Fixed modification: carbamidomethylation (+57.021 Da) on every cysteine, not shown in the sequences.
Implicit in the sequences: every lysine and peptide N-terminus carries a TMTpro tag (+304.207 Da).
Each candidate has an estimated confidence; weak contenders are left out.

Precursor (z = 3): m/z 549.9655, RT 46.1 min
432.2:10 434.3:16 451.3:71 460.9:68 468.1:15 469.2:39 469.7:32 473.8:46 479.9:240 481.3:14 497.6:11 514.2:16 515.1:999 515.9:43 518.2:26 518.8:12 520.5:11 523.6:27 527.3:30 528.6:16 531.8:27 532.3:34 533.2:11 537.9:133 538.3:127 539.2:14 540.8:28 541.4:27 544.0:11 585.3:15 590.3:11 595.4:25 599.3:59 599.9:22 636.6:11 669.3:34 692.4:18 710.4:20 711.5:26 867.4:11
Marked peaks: 451.3 (y1), 538.3 (y2), 595.4 (y3), 710.4 (y4), 669.3 (b3), 469.7 (b6^2+), 527.3 (b7^2+), 599.3 (b9^2+), 518.2 (b7-H2O^2+), 539.2 (y2 iso1)
First choice: YNSPTADGSK
Probability: 0.90
Modified residues: only the fixed ones | Molecular formula: C59[13C]14H116N14[15N]4O24 | Calculated mass: 1646.8761 Da | Mass error: -0.9 ppm | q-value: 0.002 | Source protein: Neutral metalloproteinase (KY5_0630c, A0A291Q2C1) | Residues: 472-481 | Organism: Streptomyces formicae | Observed mass: 1646.875 Da | Peptide ends: one end was not made by the enzyme

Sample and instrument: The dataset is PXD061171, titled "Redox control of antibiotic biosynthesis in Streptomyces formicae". The sample derives from Streptomyces formicae. Sample details: material: whole-cell biomass; medium: SFM agar; time: 5 days growth. Proteins were proteolysed with trypsin. Spectra were acquired by CID fragmentation; the instrument was Orbitrap Eclipse. Expect fragment mass errors of up to 0.5 m/z.